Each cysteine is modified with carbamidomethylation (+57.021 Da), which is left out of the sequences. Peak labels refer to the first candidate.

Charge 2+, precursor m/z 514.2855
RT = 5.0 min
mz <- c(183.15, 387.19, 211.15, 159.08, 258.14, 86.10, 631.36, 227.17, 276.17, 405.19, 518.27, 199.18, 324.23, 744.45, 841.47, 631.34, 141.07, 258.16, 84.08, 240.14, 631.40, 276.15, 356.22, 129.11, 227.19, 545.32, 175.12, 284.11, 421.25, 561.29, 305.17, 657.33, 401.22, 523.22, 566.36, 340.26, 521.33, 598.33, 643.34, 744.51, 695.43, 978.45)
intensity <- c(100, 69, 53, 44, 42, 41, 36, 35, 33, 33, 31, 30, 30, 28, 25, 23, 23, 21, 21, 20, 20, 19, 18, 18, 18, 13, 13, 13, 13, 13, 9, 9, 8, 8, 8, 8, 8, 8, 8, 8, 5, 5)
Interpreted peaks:
276.15: y2 +EK
405.19: y3 +E
518.27: y4 +L
631.36: y5 +L
744.45: y6 +I
841.47: y7 +P
421.25: y7²⁺
284.11: b3 +DAP
258.14: y2-H2O
387.19: y3-H2O
324.23: internal-PIL
340.26: internal-ILL
356.22: internal-LLE
Proposed peptides:
1) DAPILLEEK, probability 0.99
Formula: C46H78N10O16
Monoisotopic mass: 1026.5597 Da
Precursor mass error: -3.2 ppm
Matched intensity: 37%
Bond coverage: 6 of 8
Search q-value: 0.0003
Residues the ladder does not order: D1-A2, E8-K9

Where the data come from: Conditions of this sample: organism: Helicobacter pylori. The protease here was trypsin.